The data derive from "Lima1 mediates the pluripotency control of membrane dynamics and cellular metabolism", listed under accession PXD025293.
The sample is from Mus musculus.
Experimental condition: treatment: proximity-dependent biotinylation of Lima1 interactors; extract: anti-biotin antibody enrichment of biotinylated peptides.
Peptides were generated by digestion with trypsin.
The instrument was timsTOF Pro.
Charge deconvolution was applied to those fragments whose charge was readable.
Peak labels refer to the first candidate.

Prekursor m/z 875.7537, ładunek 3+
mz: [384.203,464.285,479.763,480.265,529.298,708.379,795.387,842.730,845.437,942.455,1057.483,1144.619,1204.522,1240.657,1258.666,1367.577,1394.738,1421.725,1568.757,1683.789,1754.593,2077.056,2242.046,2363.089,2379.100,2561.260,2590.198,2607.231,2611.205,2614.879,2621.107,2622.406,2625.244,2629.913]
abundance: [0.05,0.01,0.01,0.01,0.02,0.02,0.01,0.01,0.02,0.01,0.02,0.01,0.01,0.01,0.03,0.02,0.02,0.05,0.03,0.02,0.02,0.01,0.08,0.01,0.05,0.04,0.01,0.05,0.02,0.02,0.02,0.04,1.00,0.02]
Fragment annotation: 384.203 [b3], 464.285 [y4], 479.763 [b8^2], 529.298 [b9^2], 708.379 [b6], 795.387 [y7], 842.730 [y21^3], 845.437 [b7], 942.455 [y8], 1057.483 [y9], 1144.619 [b10], 1204.522 [y10], 1240.657 [b11-H2O], 1258.666 [b11], 1367.577 [y11], 1421.725 [b12], 1568.757 [b13], 1683.789 [b14], 2242.046 [y19], 2379.100 [y20], 2625.244 [precursor]
Peptide: VFHPNIHIVSNYM(+15.99)DFSEDGFLK
Probability: 0.99
PTMs: oxidation on M13
Elemental formula: C121H173N29O35S
Matched intensity: 83%
Cleavages seen: 14 of 21
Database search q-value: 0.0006
Protein match: 7-methylguanosine phosphate-specific 5'-nucleotidase (Nt5c3b, Q3UFY7)
Observed mass: 2624.239 Da
Order not shown by the fragments: P4-I6, S16-D18, G19-K22